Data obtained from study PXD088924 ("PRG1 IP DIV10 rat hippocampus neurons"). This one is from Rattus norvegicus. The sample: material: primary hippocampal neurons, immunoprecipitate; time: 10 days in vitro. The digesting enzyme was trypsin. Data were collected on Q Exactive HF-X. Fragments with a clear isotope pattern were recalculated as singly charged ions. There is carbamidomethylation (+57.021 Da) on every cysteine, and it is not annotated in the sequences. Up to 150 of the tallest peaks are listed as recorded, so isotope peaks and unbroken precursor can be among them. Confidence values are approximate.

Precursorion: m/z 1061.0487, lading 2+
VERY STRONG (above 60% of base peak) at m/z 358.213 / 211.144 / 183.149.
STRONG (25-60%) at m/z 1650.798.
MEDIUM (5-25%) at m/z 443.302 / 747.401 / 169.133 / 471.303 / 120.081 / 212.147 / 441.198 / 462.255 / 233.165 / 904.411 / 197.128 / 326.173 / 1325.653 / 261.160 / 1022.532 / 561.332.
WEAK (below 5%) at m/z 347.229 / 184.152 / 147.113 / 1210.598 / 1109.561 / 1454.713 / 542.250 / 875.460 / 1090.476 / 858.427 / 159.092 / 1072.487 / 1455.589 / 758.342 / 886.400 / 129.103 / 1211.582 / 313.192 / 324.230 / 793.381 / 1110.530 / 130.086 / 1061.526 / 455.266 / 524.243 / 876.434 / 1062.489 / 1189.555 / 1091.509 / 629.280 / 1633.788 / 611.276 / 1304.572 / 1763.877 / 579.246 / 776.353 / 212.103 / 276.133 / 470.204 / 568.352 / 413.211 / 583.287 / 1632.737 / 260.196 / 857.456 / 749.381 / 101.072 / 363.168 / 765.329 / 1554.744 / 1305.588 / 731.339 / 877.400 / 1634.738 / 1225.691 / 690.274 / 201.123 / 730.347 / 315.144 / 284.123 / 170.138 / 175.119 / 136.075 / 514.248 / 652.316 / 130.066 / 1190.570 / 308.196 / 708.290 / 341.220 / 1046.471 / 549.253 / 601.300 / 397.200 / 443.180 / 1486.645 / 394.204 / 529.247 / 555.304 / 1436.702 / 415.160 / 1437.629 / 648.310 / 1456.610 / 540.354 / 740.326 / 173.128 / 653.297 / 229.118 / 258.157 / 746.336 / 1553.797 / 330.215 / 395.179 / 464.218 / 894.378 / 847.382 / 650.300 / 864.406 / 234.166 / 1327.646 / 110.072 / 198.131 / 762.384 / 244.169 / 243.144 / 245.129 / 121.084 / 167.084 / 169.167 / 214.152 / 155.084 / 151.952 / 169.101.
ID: PIFLPVEDTSFQWVDSLK (prob. 0.99)
Modifications: none | Elemental formula: C101H149N21O29 | Mass error: -0.1 ppm | Protein: Fatty acid synthase (Fasn, P12785) | Location: 1406-1423 | Organism: Rattus norvegicus
Interpreted peaks: 101.072 = immonium Q, 120.081 = immonium F, 121.084 = immonium F isotope, 129.103 = y1-H2O+, 130.086 = y1-NH3+, 147.113 = y1+, 159.092 = immonium W, 169.133 = int(PV-CO), 170.138 = int(PV-CO) isotope, 173.128 = int(SL-CO), 183.149 = a2+, 184.152 = a2+ isotope, 197.128 = int(PV), 198.131 = int(PV) isotope, 201.123 = int(SL), 211.144 = b2+, 212.147 = b2+ isotope, 229.118 = int(VE), 233.165 = int(IF-CO), 260.196 = y2+, 261.160 = int(IF), 276.133 = int(FQ), 315.144 = int(QW), 326.173 = int(PVE), 330.215 = a3+, 347.229 = y3+, 358.213 = b3+, 363.168 = int(SFQ), 441.198 = int(PVED), 443.302 = a4+, 462.255 = y4+, 471.303 = b4+, 540.354 = a5+, 561.332 = y5+, 568.352 = b5+, 629.280 = int(PVEDTS), 747.401 = y6+, 857.456 = y7-H2O+, 858.427 = y7-NH3+, 875.460 = y7+, 1022.532 = y8+, 1109.561 = y9+, 1210.598 = y10+, 1325.653 = y11+, 1437.629 = y12-NH3+, 1633.788 = y14-NH3+, 1650.798 = y14+, 1763.877 = y15+